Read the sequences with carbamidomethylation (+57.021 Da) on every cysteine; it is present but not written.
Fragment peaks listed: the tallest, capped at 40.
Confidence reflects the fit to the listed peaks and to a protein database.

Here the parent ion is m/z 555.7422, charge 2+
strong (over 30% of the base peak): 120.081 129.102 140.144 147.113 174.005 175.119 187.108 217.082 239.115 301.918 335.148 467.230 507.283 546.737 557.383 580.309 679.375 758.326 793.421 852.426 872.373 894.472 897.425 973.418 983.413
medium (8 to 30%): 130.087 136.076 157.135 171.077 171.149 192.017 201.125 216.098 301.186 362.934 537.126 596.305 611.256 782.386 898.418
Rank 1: HTNFFECR [almost certain, 99%]
Theoretical neutral mass: 1109.4713 Da
Precursor error: -1.3 ppm
Matched intensity: 31%
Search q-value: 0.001
Precursor neutral mass: 1109.470 Da
Order not fixed by the main ion series: F5-E6
Ion assignments:
m/z 120.08: F immonium
m/z 175.12: y1+
m/z 239.12: b2+
m/z 335.15: y2+
m/z 546.74: p-H2O++
m/z 611.26: y4+
m/z 758.33: y5+
m/z 872.37: y6+
m/z 973.42: y7+

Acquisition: Peptides were produced with trypsin as the protease. Fragmentation: HCD; instrument: LTQ Orbitrap Elite.